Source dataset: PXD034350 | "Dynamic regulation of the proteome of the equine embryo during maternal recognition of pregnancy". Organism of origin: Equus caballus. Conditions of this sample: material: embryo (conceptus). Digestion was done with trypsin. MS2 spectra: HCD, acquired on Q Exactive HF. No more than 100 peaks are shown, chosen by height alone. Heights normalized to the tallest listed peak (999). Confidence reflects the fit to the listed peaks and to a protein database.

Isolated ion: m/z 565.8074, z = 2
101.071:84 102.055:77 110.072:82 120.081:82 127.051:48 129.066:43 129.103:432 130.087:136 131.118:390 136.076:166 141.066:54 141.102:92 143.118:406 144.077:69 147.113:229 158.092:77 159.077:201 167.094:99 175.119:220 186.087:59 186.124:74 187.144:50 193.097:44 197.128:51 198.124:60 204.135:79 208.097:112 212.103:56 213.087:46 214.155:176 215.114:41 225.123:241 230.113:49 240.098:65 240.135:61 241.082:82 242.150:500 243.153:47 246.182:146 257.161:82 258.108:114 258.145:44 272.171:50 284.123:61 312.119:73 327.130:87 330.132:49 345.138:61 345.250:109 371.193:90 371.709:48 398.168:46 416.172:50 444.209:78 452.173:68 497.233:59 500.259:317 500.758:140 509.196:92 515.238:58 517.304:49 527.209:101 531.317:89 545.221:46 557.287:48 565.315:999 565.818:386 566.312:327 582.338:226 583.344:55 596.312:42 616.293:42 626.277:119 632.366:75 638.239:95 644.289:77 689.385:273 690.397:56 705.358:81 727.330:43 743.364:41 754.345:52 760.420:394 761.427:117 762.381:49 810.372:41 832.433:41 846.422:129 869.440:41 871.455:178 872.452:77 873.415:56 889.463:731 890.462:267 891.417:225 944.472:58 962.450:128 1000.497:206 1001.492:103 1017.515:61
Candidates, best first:
1) IQEAGTE[+57.0215]VVK - 90%
Mods: carbamidomethylation on E7 | Error: +2.1 ppm | Share of listed intensity explained: 45% | Backbone bonds with an ion: 9 of 9 | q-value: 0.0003 | Measured neutral mass: 1129.600 Da
Ions assigned: y8 at 889.463, b2 at 242.150, y1-H2O at 129.103, y7 at 760.420, y9-H2O²⁺ at 500.259, y6 at 689.385, y8 iso1 at 890.462, b2-NH3 at 225.123, y1 at 147.113, y9-NH3 at 1000.497, y8-H2O at 871.455, a2 at 214.155, y2 at 246.182, y9-H2O²⁺ iso1 at 500.758, y1-NH3 at 130.087, y7 iso1 at 761.427, int(EAG) at 258.108, y3 at 345.250, y9-NH3 iso1 at 1001.492, b3 at 371.193, y4 at 531.317, int(GTE[+57.0215]-H2O) at 327.130, immonium Q at 101.071, int(GTE[+57.0215]V) at 444.209, y8-H2O iso1 at 872.452, immonium E at 102.055, y5 at 632.366, int(EAG-H2O) at 240.098, int(GTE[+57.0215]) at 345.138, y9 at 1017.515, int(AGT-H2O) at 212.103, int(AGT) at 230.113, y7-H2O²⁺ at 371.709, b2 iso1 at 243.153